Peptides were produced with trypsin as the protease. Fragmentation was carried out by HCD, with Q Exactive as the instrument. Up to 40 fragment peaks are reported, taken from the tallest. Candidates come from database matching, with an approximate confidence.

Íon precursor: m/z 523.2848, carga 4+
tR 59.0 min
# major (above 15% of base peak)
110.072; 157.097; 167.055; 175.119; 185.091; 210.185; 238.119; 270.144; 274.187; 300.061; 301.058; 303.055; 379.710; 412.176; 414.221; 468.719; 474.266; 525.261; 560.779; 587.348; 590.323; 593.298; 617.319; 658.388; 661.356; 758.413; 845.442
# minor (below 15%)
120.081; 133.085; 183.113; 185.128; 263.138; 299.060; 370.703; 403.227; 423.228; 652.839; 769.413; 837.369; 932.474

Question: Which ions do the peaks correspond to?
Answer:
110.072  H immonium
120.081  F immonium
175.119  y1
185.128  internal LA
274.187  y2
403.227  y3
412.176  b7++
468.719  b8++
474.266  y4
525.261  b9++
560.779  b10++
587.348  y5
617.319  b11++
652.839  b12++
658.388  y6
769.413  y7-NH3

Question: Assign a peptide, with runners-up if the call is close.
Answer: HSFNEAHILAIAQAIAEVR (confidence 99%)